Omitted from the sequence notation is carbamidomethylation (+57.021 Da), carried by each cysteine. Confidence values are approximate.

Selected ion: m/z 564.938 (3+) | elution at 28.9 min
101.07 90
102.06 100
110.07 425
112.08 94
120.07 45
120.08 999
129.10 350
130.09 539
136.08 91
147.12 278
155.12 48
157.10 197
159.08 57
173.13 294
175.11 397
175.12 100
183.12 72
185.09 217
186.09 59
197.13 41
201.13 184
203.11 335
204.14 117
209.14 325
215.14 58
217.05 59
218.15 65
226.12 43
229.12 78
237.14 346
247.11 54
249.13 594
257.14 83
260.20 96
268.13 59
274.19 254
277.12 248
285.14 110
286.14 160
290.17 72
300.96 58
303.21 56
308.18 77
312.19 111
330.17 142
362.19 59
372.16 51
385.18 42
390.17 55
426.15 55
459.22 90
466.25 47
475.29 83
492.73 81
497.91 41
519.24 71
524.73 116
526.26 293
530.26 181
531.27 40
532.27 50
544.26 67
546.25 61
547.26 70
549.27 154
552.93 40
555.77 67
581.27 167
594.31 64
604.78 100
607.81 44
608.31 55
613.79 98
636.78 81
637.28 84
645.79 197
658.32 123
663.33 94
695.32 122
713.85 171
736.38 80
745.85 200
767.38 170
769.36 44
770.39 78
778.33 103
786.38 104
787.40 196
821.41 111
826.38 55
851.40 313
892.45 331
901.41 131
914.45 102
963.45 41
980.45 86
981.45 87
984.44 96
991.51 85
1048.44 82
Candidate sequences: {"TTTVEIM[+15.9949]DQQAM[+15.9949]HR": "near certain, 99%"}
Mods: oxidation on M7 and oxidation on M12
Chemical formula: C67H113N21O26S2
Monoisotopic mass: 1691.7607 Da
Bonds covered: 12 of 13
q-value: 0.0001
Protein: Bifunctional protein PyrR (pyrR, A0A1D2KVV7)
Location: 2-15
Species: Brochothrix thermosphacta
Neutral mass: 1691.792 Da
Ions assigned: 101.07: immonium Q, 102.06: immonium E, 110.07: immonium H, 175.11: a2, 175.12: y1, 185.09: b2-H2O, 203.11: b2, 286.14: b3-H2O, 312.19: y2, 330.17: int TVE, 372.16: int EIM[+15.9949]-H2O, 385.18: y6-NH3++, 390.17: int EIM[+15.9949], 459.22: y3, 492.73: y8-CH4SO++, 524.73: y8++, 530.26: y4, 532.27: b5, 549.27: y9-CH4SO++, 581.27: y9++, 613.79: y10-CH4SO++, 636.78: y10-H2O++, 637.28: y10-NH3++, 645.79: y10++, 658.32: y5, 663.33: y11-CH4SO++, 695.32: y11++, 713.85: y12-CH4SO++, 745.85: y12++, 769.36: y6-NH3, 786.38: y6, 901.41: y7, 984.44: y8-CH4SO, 1048.44: y8

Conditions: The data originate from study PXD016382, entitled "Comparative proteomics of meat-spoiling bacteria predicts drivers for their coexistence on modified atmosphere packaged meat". The sample: material: bacterial cells; medium: meat simulation medium; time: exponential growth phase. Enzymatic digestion was performed using trypsin. The instrument in this experiment was Q Exactive HF-X; ions were fragmented by HCD.